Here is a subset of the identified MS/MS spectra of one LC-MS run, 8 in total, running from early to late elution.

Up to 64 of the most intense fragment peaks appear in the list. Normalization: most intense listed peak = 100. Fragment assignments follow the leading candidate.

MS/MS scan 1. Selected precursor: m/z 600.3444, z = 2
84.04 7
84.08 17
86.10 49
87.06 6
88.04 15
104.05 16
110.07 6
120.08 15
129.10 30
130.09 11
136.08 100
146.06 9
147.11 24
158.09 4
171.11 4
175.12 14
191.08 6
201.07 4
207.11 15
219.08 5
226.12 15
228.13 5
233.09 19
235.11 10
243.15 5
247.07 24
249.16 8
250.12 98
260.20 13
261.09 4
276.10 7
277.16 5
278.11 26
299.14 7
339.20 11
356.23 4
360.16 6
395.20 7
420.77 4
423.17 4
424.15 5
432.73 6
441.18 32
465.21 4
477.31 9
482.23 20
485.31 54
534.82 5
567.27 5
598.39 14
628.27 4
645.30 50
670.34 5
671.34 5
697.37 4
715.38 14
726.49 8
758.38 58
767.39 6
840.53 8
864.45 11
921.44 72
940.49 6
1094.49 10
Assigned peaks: 147.11 = y1; 260.20 = y2; 485.31 = y4; 598.39 = y5; 726.49 = y6; 840.53 = y7; 420.77 = y7 2+; 477.31 = y8 2+; 534.82 = y9 2+; 247.07 = b2; 360.16 = b3; 715.38 = b6; 940.49 = b8; 129.10 = y1-H2O; 130.09 = y1-NH3; 697.37 = b6-H2O; 219.08 = a2; 339.20 = internal IPQ; 356.23 = internal LNK; 84.04 = imm(Q-NH3); 84.08 = imm(K-NH3); 86.10 = imm(L/I); 87.06 = imm(N); 88.04 = imm(D); 104.05 = imm(M)
Top candidate: MDLNKIPQIK (almost certain, 99%)
Matched intensity: 35%
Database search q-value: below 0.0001
Residues whose order the peaks leave open: P7-Q8

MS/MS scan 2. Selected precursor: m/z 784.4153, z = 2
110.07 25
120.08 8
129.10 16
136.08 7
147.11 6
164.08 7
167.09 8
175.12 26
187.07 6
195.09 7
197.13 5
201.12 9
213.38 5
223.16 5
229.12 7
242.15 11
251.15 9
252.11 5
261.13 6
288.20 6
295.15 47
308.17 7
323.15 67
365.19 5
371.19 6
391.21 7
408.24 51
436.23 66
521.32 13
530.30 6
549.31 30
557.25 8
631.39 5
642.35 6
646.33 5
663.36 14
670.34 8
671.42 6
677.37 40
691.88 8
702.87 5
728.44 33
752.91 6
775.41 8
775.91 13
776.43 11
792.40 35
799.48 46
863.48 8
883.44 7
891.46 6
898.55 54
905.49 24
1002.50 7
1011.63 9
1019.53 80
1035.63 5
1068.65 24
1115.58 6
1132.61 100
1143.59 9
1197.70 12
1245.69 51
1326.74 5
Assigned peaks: 175.12 = y1; 288.20 = y2; 530.30 = y4; 677.37 = y5; 792.40 = y6; 905.49 = y7; 1019.53 = y8; 1132.61 = y9; 1245.69 = y10; 691.88 = y11 2+; 323.15 = b4; 436.23 = b5; 549.31 = b6; 663.36 = b7; 891.46 = b9; 1002.50 = y8-NH3; 1115.58 = y9-NH3; 646.33 = b7-NH3; 295.15 = a4; 408.24 = a5; 521.32 = a6; 775.41 = prec-H2O 2+; 775.91 = prec-NH3 2+; 167.09 = internal GH-CO; 195.09 = internal GH; 201.12 = internal ID-CO; 223.16 = internal HL-CO; 229.12 = internal ID; 242.15 = internal QL; 251.15 = internal HL; 252.11 = internal GGH; 308.17 = internal GHL; 365.19 = internal GGHL; 110.07 = imm(H); 120.08 = imm(F)
Top candidate: AGGHLLNIDFNQLR (highly likely, 90%)
Matched intensity: 71%
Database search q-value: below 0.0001
Residues whose order the peaks leave open: A1-G3, N11-Q12

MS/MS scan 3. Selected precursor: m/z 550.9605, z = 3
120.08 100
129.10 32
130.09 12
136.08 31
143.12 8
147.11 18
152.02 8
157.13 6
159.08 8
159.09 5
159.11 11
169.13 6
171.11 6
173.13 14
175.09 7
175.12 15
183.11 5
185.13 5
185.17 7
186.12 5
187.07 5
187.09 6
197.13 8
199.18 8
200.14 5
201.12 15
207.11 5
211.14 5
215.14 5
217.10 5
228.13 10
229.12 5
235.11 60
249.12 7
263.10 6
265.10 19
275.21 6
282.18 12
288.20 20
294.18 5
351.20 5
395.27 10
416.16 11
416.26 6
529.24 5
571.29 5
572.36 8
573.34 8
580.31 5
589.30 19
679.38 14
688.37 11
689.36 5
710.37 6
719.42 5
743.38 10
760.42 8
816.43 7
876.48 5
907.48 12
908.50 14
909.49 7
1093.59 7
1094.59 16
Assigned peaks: 175.12 = y1; 816.43 = y9; 589.30 = b6; 688.37 = b7; 571.29 = b6-H2O; 228.13 = internal GAV; 120.08 = imm(F)
Top candidate: M(ox)TVIGAVFGAVGTAGQR (highly likely, 90%)
Matched intensity: 23%
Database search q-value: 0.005
Residues whose order the peaks leave open: M1-A6, G9-Q16

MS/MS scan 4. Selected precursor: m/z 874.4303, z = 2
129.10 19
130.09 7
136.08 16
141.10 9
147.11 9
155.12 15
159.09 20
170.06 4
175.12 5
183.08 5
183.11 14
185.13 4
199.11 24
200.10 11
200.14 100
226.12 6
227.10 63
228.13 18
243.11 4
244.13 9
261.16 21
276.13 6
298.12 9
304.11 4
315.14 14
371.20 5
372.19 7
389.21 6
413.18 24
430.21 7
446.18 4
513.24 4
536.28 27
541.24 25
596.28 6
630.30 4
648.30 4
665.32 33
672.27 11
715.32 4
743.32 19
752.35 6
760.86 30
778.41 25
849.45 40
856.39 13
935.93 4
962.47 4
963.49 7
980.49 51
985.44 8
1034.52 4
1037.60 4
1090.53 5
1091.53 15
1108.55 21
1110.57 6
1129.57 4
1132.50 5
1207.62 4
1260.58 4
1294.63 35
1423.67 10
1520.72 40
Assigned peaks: 147.11 = y1; 261.16 = y2; 389.21 = y3; 536.28 = y4; 665.32 = y5; 778.41 = y6; 849.45 = y7; 980.49 = y8; 1108.55 = y9; 1294.63 = y10; 1423.67 = y11; 1520.72 = y12; 760.86 = y12 2+; 228.13 = b2; 129.10 = y1-H2O; 130.09 = y1-NH3; 244.13 = y2-NH3; 371.20 = y3-H2O; 372.19 = y3-NH3; 648.30 = y5-NH3; 962.47 = y8-H2O; 1090.53 = y9-H2O; 1091.53 = y9-NH3; 752.35 = y12-NH3 2+; 200.14 = a2; 185.13 = internal AI; 199.11 = internal PE-CO; 227.10 = internal PE; 243.11 = internal QN; 276.13 = internal FQ; 315.14 = internal WQ; 413.18 = internal PEW; 541.24 = internal PEWQ; 743.32 = internal PEWQMA; 159.09 = imm(W)
Top candidate: NIPEWQMAIEFQNK (almost certain, 99%)
Matched intensity: 79%
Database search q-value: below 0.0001
Residues whose order the peaks leave open: N1-I2

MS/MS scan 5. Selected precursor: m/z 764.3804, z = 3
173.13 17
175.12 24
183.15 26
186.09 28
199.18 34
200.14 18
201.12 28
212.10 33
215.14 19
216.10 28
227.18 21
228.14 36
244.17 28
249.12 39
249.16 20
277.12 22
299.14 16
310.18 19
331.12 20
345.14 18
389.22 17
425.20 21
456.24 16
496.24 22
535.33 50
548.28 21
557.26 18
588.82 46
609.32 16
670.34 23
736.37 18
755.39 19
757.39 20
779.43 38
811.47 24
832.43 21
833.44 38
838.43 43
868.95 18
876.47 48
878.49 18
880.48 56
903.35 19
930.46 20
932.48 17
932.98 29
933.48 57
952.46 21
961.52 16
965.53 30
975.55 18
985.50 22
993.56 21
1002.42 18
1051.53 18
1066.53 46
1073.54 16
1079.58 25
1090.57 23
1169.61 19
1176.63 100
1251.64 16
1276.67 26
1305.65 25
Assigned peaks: 310.18 = y2; 878.49 = y7; 965.53 = y8; 1079.58 = y9; 1176.63 = y10; 588.82 = y10 2+; 903.35 = b8; 1002.42 = b9
Top candidate: TEEELEDGVIPNSINLDIYK (highly likely, 90%)
Matched intensity: 16%
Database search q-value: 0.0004
Residues whose order the peaks leave open: T1-G8, I14-I18, Y19-K20
Likely interfering peptide: LLQSSNNVLNTNLTGLLAYDK, charge 3, m/z 764.41; its peaks: 227.18 = b2; 425.20 = y3; 496.24 = y4; 609.32 = y5; 779.43 = y7; 880.48 = y8; 993.56 = y9

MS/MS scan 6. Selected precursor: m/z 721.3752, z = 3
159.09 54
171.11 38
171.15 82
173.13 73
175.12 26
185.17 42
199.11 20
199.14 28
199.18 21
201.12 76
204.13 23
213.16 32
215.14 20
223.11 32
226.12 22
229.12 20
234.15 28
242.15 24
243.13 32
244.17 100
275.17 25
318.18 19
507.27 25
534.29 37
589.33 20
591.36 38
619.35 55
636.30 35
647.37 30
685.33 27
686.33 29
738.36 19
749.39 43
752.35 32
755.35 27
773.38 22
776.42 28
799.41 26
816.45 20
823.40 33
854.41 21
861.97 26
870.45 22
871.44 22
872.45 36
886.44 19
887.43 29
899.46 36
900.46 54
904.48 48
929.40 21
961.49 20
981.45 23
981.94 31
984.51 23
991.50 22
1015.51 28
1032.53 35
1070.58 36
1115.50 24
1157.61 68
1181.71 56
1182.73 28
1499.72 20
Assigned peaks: 234.15 = y2; 534.29 = y5; 647.37 = y6; 776.42 = y7; 904.48 = y8; 1032.53 = y9; 201.12 = b2; 686.33 = b6; 773.38 = b7; 887.43 = y8-NH3; 1015.51 = y9-NH3; 755.35 = b7-H2O; 173.13 = a2
Top candidate: SILEENSMLIQQEISNVSK (almost certain, 99%)
Matched intensity: 23%
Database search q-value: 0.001
Residues whose order the peaks leave open: S1-I2, L3-N6, M8-I10, S15-V17, S18-K19

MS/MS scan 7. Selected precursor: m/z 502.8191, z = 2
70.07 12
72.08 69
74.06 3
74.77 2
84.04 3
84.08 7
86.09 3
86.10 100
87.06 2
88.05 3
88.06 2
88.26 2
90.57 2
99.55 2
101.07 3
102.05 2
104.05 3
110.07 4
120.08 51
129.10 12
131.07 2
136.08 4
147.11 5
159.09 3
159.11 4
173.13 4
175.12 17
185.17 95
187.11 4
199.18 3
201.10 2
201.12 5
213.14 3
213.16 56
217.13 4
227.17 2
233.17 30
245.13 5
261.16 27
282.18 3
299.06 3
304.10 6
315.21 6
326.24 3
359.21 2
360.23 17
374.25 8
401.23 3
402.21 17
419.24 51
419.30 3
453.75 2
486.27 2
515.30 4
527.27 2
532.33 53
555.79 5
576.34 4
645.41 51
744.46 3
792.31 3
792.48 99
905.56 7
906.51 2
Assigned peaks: 175.12 = y1; 419.24 = y3; 532.33 = y4; 645.41 = y5; 792.48 = y6; 905.56 = y7; 213.16 = b2; 360.23 = b3; 401.23 = y3-H2O; 402.21 = y3-NH3; 515.30 = y4-NH3; 185.17 = a2; 199.18 = internal LL-CO; 217.13 = internal PF-CO; 227.17 = internal LL; 233.17 = internal LF-CO; 245.13 = internal PF; 261.16 = internal LF; 374.25 = internal LFL; 70.07 = imm(P); 72.08 = imm(V); 86.10 = imm(L/I); 120.08 = imm(F)
Top candidate: VLFLLPFR (almost certain, 99%)
Matched intensity: 85%
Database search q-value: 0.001
Residues whose order the peaks leave open: P6-F7

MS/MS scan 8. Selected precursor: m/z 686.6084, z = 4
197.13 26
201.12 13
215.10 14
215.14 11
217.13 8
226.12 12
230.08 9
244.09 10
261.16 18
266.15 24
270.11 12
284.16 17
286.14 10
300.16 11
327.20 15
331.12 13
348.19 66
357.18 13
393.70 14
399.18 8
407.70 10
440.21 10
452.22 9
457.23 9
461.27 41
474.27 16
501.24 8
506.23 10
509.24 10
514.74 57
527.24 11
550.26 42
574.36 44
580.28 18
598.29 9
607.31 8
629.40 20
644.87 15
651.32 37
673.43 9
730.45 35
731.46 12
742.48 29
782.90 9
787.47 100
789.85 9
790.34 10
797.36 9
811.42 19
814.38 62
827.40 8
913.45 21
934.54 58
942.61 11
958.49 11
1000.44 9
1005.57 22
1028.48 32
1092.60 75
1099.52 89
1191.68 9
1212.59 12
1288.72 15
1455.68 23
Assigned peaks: 261.16 = y2; 348.19 = y3; 461.27 = y4; 574.36 = y5; 673.43 = y6; 730.45 = y7; 787.47 = y8; 934.54 = y9; 1005.57 = y10; 1092.60 = y11; 1191.68 = y12; 1288.72 = y13; 644.87 = y13 2+; 452.22 = b4; 580.28 = b5; 651.32 = b6; 814.38 = b7; 407.70 = b7 2+; 913.45 = b8; 457.23 = b8 2+; 1028.48 = b9; 514.74 = b9 2+; 1099.52 = b10; 550.26 = b10 2+; 1212.59 = b11; 1455.68 = b14; 797.36 = b7-NH3; 399.18 = b7-NH3 2+; 506.23 = b9-NH3 2+; 598.29 = b11-NH3 2+; 197.13 = internal PV; 201.12 = internal SL; 215.10 = internal VD; 244.09 = internal AGD; 266.15 = internal PVS-H2O; 270.11 = internal GDP; 284.16 = internal PVS; 286.14 = internal VDA; 300.16 = internal DAL; 327.20 = internal GGVL; 357.18 = internal LAGD
Top candidate: NSLHQAYVDALAGDPVSAFGGVLISNK (almost certain, 99%)
Matched intensity: 80%
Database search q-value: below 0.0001
Residues whose order the peaks leave open: N1-H4, A12-D14, N26-K27

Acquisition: The sample was prepared from Maribacter sp. MAR_2009_72. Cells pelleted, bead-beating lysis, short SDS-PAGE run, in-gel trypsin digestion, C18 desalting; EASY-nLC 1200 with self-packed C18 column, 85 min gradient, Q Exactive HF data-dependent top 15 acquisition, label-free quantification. Conditions of this sample: strain: MAR_2009_72 (DSM 29384); material: cells; medium: HaHa_100V with 0.3 g/L casamino acids; treatment: galactose; dose: 2 g/L; time: harvest at OD600 0.25. Digestion enzyme: trypsin. Instrument: Q Exactive HF; fragmentation: HCD.